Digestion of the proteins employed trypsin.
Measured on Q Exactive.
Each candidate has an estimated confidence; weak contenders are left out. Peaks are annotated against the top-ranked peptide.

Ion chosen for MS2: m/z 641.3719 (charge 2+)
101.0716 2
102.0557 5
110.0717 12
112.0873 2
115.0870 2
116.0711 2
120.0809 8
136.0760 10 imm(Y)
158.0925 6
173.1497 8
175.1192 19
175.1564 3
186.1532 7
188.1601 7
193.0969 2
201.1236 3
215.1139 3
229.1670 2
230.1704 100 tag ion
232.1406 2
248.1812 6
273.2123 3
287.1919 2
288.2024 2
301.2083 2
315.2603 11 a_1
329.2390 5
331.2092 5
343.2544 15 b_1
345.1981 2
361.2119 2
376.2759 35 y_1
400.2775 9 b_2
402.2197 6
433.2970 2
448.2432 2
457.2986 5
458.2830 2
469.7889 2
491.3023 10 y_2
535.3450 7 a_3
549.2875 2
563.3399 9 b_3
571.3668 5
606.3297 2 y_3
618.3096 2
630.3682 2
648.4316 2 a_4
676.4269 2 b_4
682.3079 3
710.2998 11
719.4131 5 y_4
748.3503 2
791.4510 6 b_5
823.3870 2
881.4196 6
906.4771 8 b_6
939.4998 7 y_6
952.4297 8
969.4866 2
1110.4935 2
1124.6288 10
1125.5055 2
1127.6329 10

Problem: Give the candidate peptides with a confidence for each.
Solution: [TMT6plex]-LGYLDDK[TMT6plex]
Match confidence: very high

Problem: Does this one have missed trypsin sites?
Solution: Zero missed sites.

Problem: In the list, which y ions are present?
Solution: y1, y2, y3, y4 and y6.

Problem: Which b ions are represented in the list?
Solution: b1, b2, b3, b4, b5 and b6.